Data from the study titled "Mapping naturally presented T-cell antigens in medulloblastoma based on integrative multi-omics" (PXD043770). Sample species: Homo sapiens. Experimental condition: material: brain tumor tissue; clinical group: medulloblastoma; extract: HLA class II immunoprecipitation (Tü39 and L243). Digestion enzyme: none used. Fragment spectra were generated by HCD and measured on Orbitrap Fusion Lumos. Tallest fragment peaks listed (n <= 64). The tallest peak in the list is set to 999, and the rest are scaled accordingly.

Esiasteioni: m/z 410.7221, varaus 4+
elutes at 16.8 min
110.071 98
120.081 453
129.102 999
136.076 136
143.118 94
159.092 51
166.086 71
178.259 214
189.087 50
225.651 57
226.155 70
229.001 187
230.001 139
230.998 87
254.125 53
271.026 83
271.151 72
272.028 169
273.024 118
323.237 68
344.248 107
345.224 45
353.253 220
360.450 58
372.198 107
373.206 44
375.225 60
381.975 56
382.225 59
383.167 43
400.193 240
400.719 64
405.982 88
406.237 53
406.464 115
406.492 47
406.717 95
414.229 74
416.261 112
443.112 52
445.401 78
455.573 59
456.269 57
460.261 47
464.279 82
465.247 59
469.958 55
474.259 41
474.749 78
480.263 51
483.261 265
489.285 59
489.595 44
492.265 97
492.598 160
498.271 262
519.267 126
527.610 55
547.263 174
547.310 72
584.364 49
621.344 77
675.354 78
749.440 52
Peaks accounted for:
166.086: y(1)
621.344: y(5)
749.440: y(6)
375.225: y(6)^2+
483.261: y(8)^2+
547.310: y(9)^2+
414.229: y(10)^3+
271.151: b(2)
400.193: b(3)
547.263: b(4)
675.354: b(5)
492.265: b(12)^3+
474.259: y(8)-18^2+
474.749: y(8)-17^2+
254.125: b(2)-17
383.167: b(3)-17
372.198: a(3)
519.267: a(4)
406.464: prec-17^4+
456.269: internal-KGRN
120.081: F immonium
406.717: prec-17^4+ M+1
492.598: b(12)^3+ M+1
What it could be:
1) NREFKSEKGRNKF: 99%
Chemical formula: C71H114N24O21
Calculated monoisotopic mass: 1638.8590 Da
Intensity explained: 37%
Source protein: Complement C3 (C3, P01024)
Measured neutral mass: 1638.859 Da
Stretches of unproven order: N1-R2, S6-E7, G9-K12